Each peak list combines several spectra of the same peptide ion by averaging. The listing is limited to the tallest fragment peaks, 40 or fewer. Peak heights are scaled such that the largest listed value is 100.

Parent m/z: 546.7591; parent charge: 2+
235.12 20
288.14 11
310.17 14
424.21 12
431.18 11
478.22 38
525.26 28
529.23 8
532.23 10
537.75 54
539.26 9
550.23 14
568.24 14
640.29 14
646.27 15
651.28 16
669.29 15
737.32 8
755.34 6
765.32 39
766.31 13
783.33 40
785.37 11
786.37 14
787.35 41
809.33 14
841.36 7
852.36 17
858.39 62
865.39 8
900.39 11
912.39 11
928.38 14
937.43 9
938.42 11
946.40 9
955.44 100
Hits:
  HPAFDTNYK - 99%
Chemical formula: C50H69N13O15
Backbone bonds with an ion: 8 of 8
Explained peaks:
235.12 20 b2
288.14 11 b3-18
310.17 14 y2
424.21 12 y3
431.18 11 internal PAFD
478.22 38 y8^2
525.26 28 y4
529.23 8 ?
532.23 10 internal PAFDT
537.75 54 parent-18^2
539.26 9 ?
550.23 14 b5-18
568.24 14 b5
640.29 14 y5
646.27 15 internal PAFDTN
651.28 16 b6-18
669.29 15 b6
737.32 8 ?
755.34 6 a7
765.32 39 b7-18
766.31 13 b7-17
783.33 40 b7
785.37 11 ?
786.37 14 ?
787.35 41 y6
809.33 14 ?
841.36 7 y7-17
852.36 17 ?
858.39 62 y7
865.39 8 ?
900.39 11 ?
912.39 11 ?
928.38 14 b8-18
937.43 9 y8-18
938.42 11 y8-17
946.40 9 b8
955.44 100 y8

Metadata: This sample is of Zea mays origin. Fragmentation | CID.